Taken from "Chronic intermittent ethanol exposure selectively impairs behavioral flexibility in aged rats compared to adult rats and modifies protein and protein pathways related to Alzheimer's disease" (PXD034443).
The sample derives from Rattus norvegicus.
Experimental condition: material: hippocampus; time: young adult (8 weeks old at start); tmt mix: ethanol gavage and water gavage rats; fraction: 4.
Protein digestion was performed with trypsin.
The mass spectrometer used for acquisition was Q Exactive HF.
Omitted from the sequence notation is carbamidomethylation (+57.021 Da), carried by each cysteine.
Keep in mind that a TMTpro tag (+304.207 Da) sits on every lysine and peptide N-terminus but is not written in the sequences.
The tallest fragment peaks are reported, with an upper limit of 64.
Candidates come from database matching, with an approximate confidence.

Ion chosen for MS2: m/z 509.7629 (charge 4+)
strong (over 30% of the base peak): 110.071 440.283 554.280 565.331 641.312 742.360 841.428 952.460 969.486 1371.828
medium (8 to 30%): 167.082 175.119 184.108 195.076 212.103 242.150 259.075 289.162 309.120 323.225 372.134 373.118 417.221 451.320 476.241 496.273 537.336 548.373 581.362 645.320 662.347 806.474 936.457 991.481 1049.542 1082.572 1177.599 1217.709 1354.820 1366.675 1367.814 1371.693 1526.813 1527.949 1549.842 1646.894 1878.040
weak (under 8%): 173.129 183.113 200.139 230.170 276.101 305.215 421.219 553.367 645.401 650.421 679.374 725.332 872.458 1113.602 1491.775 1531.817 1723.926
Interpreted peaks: 175.12 = y(1) +R; 289.16 = y(2) +N; 417.22 = y(3) +Q; 554.28 = y(4) +H; 641.31 = y(5) +S; 742.36 = y(6) +T; 841.43 = y(7) +V; 421.22 = y(7) 2+; 969.49 = y(8) +Q; 1082.57 = y(9) +I; 725.33 = y(6)-NH3; 952.46 = y(8)-NH3; 476.24 = y(8)-H2O 2+; 936.46 = b(5)-H2O; 1049.54 = b(6)-H2O; 1177.60 = b(7)-H2O; 184.11 = int. NP-CO; 212.10 = int. NP; 242.15 = int. IQ; 110.07 = imm H; 305.22 = tag ion
Ranking:
1. QM[+15.9949]NPYIQVTSHQNR (0.99)
Theoretical neutral mass: 2035.0230 Da; Precursor error: -0.2 ppm; Intensity explained: 47%; Bond coverage: 9 of 13; Taxon: Rattus norvegicus; Neutral mass: 2035.022 Da; Order not fixed by the main ion series: Q1-Y5